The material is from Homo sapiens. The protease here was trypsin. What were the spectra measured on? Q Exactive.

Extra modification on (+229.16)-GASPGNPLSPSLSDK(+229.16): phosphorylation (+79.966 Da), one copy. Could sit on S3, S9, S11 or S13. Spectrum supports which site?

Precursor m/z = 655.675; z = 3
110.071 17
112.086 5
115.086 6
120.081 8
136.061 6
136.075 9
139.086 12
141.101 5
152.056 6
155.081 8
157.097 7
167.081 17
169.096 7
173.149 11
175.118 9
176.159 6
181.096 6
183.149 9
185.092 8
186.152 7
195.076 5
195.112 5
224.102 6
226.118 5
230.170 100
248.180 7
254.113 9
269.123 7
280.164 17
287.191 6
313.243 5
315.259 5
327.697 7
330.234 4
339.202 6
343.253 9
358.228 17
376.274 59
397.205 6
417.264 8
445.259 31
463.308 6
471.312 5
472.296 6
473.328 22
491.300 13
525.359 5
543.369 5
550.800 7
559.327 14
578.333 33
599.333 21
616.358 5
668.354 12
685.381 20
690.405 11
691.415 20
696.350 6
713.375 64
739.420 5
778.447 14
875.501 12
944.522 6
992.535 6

y5 at 778.447 and y6 at 875.501 can be matched with the modification on S9, but not with it on S11. The observation of y3 at 578.333, y4 at 691.415 and y5 at 778.447 is consistent with S9 and inconsistent with S13. b3 at 445.259, b5 at 599.333 and b6 at 713.375: consistent with S9, not with S3. Modified at S9: (+229.16)-GASPGNPLS(+79.97)PSLSDK(+229.16).

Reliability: 99%
Peak assignments: 376.27 y1; 491.30 y2; 578.33 y3; 691.42 y4; 778.45 y5; 875.50 y6; 287.19 b1; 358.23 b2; 445.26 b3; 599.33 b5; 713.38 b6; 944.52 y7-98; 696.35 b6-17; 992.54 b9-98; 330.23 a2; 417.26 a3; 685.38 a6; 269.12 int PGN; 230.17 intact tag